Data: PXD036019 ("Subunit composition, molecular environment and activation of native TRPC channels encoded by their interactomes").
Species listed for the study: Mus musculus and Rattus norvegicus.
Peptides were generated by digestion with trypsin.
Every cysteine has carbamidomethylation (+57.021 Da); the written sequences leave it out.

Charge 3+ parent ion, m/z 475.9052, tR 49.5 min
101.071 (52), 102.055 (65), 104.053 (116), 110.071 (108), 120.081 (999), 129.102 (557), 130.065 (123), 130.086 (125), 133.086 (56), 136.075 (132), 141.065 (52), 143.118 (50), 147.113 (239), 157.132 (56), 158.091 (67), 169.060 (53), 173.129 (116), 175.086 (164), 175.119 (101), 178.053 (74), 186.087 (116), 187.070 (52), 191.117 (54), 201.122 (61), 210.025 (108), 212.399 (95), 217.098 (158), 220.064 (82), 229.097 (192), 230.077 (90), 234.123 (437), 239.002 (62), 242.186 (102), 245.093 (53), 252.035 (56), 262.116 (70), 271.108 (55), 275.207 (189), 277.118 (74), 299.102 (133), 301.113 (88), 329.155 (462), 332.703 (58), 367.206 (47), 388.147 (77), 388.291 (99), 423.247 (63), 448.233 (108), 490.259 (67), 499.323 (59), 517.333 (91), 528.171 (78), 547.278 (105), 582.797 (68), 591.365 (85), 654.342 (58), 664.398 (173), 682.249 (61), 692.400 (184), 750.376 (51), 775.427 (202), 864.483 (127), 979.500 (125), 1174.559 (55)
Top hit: NFANDAT[Formyl]FEIKK - 0.90
Modified residues: formylation on T7; Matched intensity: 55%; Measured neutral mass: 1424.694 Da; Stretches of unproven order: N1-F2, A6-T7
Peaks accounted for:
* 147.11 = y1
* 275.21 = y2
* 388.29 = y3
* 517.33 = y4
* 664.40 = y5
* 332.70 = y5²⁺
* 864.48 = y7
* 979.50 = y8
* 490.26 = y8²⁺
* 547.28 = y9²⁺
* 582.80 = y10²⁺
* 262.12 = b2
* 129.10 = y1-H2O
* 130.09 = y1-NH3
* 499.32 = y4-H2O
* 775.43 = y6-H2O
* 245.09 = b2-NH3
* 234.12 = a2
* 158.09 = internal AN-CO
* 186.09 = internal AN
* 187.07 = internal DA
* 230.08 = internal ND
* 242.19 = internal IK
* 277.12 = internal T[Formyl]F
* 301.11 = internal AND
* 102.06 = Imm-E
* 120.08 = Imm-F